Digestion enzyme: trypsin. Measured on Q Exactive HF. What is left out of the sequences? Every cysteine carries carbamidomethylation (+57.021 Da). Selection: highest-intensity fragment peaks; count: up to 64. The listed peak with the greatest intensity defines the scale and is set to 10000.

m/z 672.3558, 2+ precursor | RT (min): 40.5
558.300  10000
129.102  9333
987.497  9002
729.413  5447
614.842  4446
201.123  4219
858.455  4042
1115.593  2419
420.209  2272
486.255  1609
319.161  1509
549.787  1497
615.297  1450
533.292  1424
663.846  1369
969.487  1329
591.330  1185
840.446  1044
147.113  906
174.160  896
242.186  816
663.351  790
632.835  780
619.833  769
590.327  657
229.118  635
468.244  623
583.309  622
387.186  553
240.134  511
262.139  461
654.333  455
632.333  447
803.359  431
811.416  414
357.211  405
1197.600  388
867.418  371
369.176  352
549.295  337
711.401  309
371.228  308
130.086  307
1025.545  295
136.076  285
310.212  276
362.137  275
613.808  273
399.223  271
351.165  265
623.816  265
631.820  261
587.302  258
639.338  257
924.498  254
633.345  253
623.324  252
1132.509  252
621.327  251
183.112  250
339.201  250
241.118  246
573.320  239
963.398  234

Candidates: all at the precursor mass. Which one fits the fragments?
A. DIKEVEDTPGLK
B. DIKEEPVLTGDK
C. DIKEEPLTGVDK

B fits best.

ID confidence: 0.99
Annotation:
m/z 129.102: y1-H2O
m/z 130.086: y1-NH3
m/z 147.113: y1
m/z 201.123: a2
m/z 229.118: b2
m/z 242.186: internal IK
m/z 262.139: y2
m/z 310.212: internal PVL
m/z 319.161: y3
m/z 339.201: b3-H2O
m/z 357.211: b3
m/z 369.176: internal KEE-H2O
m/z 371.228: internal IKE
m/z 387.186: internal KEE
m/z 420.209: y4
m/z 468.244: b4-H2O
m/z 486.255: b4
m/z 533.292: y5
m/z 549.295: y10-H2O^2+
m/z 549.787: y10-NH3^2+
m/z 558.300: y10^2+
m/z 583.309: internal PVLTGD
m/z 587.302: a5
m/z 614.842: y11^2+
m/z 615.297: b5
m/z 663.351: precursor-H2O^2+
m/z 663.846: precursor-NH3^2+
m/z 711.401: y7-H2O
m/z 729.413: y7
m/z 811.416: b7
m/z 840.446: y8-H2O
m/z 858.455: y8
m/z 924.498: b8
m/z 969.487: y9-H2O
m/z 987.497: y9
m/z 1025.545: b9
m/z 1115.593: y10
m/z 1197.600: b11